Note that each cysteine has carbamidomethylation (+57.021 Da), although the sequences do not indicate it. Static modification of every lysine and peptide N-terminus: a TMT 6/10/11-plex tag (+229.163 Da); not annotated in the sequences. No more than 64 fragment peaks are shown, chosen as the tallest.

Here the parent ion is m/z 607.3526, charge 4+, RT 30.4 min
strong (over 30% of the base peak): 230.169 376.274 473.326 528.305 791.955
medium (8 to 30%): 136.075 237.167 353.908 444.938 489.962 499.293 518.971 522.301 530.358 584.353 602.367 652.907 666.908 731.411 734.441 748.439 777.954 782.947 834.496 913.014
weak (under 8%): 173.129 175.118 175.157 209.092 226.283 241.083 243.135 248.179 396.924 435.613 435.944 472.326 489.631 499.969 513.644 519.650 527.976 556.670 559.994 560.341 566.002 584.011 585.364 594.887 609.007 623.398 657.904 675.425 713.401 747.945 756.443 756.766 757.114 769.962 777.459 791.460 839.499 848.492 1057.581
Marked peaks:
- 376.274: y1
- 473.326: y2
- 237.167: y2(2+)
- 602.367: y3
- 731.411: y4
- 530.358: b3(2+)
- 353.908: b3(3+)
- 594.887: b4(2+)
- 396.924: b4(3+)
- 623.398: b5(2+)
- 666.908: b6(2+)
- 444.938: b6(3+)
- 748.439: b7(2+)
- 499.293: b7(3+)
- 791.955: b8(2+)
- 528.305: b8(3+)
- 848.492: b9(2+)
- 566.002: b9(3+)
- 913.014: b10(2+)
- 609.007: b10(3+)
- 584.353: y3-18
- 713.401: y4-18
- 657.904: b6-18(2+)
- 782.947: b8-18(2+)
- 839.499: b9-18(2+)
- 243.135: internal-LE
- 136.075: imm Y
- 230.169: tag ion
Possible peptides:
1. KKDEGSYSLEEPK (confidence 99%)
Formula: C97[13C]16H184N20[15N]4O33 | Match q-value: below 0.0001 | Taxon: Homo sapiens | Stretches of unproven order: K1-D3

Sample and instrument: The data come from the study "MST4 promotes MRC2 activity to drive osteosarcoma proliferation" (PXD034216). Sampled organism(s): Homo sapiens. Sample details: strain: SaOS-2; material: osteosarcoma cells; tmt mix: MST4 overexpression and empty vector control, three replicates each. Digestion of the proteins employed trypsin. Precursors were fragmented using HCD; instrument: Orbitrap Fusion.